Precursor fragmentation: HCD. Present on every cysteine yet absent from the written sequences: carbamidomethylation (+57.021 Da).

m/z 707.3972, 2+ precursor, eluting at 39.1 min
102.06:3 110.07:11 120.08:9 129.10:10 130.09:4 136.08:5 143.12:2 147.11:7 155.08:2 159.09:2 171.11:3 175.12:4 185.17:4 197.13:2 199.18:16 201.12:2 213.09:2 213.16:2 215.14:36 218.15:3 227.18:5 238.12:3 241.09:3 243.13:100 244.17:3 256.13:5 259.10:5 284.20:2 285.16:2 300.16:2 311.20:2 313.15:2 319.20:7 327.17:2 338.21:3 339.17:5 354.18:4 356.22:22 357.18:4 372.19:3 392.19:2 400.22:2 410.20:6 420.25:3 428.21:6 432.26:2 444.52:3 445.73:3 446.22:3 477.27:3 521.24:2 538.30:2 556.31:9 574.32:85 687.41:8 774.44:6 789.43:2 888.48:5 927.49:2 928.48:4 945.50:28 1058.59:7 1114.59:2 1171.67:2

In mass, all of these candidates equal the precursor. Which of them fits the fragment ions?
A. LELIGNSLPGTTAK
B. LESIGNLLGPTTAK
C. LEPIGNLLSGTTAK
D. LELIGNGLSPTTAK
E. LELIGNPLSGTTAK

A - LELIGNSLPGTTAK. Matched b and y ion counts: 14 for A, 8 for B, 7 for C, 11 for D and 12 for E.

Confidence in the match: 99%
Fragment ions: 147.11: y1+, 218.15: y2+, 319.20: y3+, 420.25: y4+, 477.27: y5+, 574.32: y6+, 687.41: y7+, 774.44: y8+, 888.48: y9+, 945.50: y10+, 1058.59: y11+, 1171.67: y12+, 243.13: b2+, 356.22: b3+, 129.10: y1-H2O+, 130.09: y1-NH3+, 201.12: y2-NH3+, 556.31: y6-H2O+, 927.49: y10-H2O+, 928.48: y10-NH3+, 338.21: b3-H2O+, 215.14: a2+, 143.12: int. IG-CO, 155.08: int. PG, 171.11: int. IG, 199.18: int. LI-CO, 227.18: int. LI, 238.12: int. PGT-H2O, 241.09: int. GNS-H2O, 256.13: int. PGT, 259.10: int. GNS, 284.20: int. LIG, 285.16: int. IGN, 357.18: int. PGTT, 372.19: int. IGNS, 428.21: int. PGTTA, 102.06: E immonium